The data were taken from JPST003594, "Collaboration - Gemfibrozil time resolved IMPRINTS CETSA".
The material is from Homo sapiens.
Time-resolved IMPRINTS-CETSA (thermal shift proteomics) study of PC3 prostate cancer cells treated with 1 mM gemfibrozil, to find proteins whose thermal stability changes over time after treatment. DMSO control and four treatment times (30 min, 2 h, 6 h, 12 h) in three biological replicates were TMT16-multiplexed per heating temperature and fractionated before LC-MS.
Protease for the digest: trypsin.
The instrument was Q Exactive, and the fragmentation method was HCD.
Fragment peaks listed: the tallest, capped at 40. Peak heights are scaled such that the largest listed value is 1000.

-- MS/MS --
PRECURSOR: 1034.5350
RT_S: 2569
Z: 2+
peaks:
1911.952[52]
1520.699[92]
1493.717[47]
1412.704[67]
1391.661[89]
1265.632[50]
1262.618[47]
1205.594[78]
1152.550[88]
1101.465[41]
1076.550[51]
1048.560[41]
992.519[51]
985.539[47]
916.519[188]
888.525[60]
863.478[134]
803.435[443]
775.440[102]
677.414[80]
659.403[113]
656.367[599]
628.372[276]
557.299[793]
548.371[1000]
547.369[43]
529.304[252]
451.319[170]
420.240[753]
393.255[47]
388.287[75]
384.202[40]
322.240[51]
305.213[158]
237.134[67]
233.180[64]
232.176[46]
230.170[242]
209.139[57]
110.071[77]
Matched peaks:
y(1) +K[+304.2071] 451.319
y(2) +P 548.371
y(3) +E 677.414
y(5) +GE 863.478
y(6) +E 992.519
y(7) +C[+57.0215] 1152.550
y(8) +L 1265.632
y(9) +F 1412.704
b(1) +[+304.2071]-D 420.240
b(2) +H 557.299
b(3) +V 656.367
b(4) +F 803.435
b(5) +L 916.519
b(6) +C[+57.0215] 1076.550
b(7) +E 1205.594
b(8) +G 1262.618
b(9) +E 1391.661
b(10) +E 1520.699
y(3)-H2O 659.403
a(2) 529.304
a(3) 628.372
a(4) 775.440
a(5) 888.525
a(6) 1048.560
internal HV-CO 209.139
internal HV 237.134
internal HVF 384.202
Imm-H 110.071
whole tag 305.213
Ranked matches: {"[+304.2071]-DHVFLC[+57.0215]EGEEPK[+304.2071]": "almost certain"}
Molecular formula: C79[13C]14H144N18[15N]4O28S
Theoretical neutral mass: 2067.0592 Da
Bond coverage: 11 of 11
Protein match: Jupiter microtubule associated homolog 2 (JPT2, Q9H910)
Position in protein: 113-124
Protein's organism: Homo sapiens
Observed mass: 2067.055 Da